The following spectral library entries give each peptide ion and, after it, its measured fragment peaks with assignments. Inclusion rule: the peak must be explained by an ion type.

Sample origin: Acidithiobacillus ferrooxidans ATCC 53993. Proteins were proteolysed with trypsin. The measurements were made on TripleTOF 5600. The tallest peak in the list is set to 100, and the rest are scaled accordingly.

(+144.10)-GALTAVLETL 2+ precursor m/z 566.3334
245.170 14 a_2
273.167 26 b_2
344.181 8 y_3-H2O
358.256 24 a_3
386.250 34 b_3
469.285 57 b_4-H2O
487.298 28 b_4
540.323 58 b_5-H2O
558.333 100 b_5
629.406 17 a_6
657.398 67 b_6
770.482 14 b_7
899.534 9 b_8
ID confidence: secure

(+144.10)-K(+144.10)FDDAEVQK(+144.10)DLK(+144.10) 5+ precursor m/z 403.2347
209.158 8 b_1 2+
291.217 62 y_1
340.204 76 b_3 2+
396.267 12 y_4 2+
397.716 100 b_4 2+
417.314 8 b_1
451.285 12 y_5-H2O 2+
451.778 21 y_5-NH3 2+
519.320 15 y_3
679.396 13 b_3
794.424 28 b_4
865.468 26 b_5
994.512 11 b_6
ID confidence: secure

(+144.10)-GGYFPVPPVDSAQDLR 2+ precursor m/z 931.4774
145.109 9 tag ion
259.155 12 b_2
288.202 26 y_2
394.219 54 a_3
422.213 58 b_3
569.285 89 b_4
590.299 5 y_11-NH3 2+
666.340 18 b_5
672.334 6 y_6-NH3
689.353 37 y_6
737.411 9 a_6
765.403 38 b_6
903.464 8 y_8
1000.490 16 y_9
1079.545 15 y_10-H2O
1097.554 100 y_10
1196.635 11 y_11
1293.673 88 y_12
1440.731 22 y_13
ID confidence: secure

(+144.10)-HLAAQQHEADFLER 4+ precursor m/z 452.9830
110.072 100 H immonium
120.081 56 F immonium
145.111 35 tag ion
175.120 61 y_1
395.253 31 b_2
417.247 44 y_3
466.294 33 b_3
537.334 24 b_4
564.320 49 y_4
679.339 20 y_5
750.384 33 y_6
793.432 21 b_6
879.420 30 y_7
ID confidence: secure

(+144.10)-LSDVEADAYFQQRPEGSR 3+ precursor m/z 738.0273
120.082 12 F immonium
136.076 14 Y immonium
175.118 14 y_1
319.172 35 y_3
460.254 100 b_3
528.251 23 y_5-NH3
545.264 62 y_5
559.322 32 b_4
688.354 28 b_5
759.411 15 b_6
812.392 27 y_7-NH3
874.431 53 b_7
940.460 31 y_8-NH3
945.475 30 b_8
1250.585 19 y_10-NH3
1321.621 20 y_11-NH3
1338.659 81 y_11
1436.669 16 y_12-NH3
1507.709 17 y_13-NH3
1524.718 27 y_13
1636.746 20 y_14-NH3
1653.755 18 y_14
1752.840 40 y_15
1954.893 54 y_17
ID confidence: secure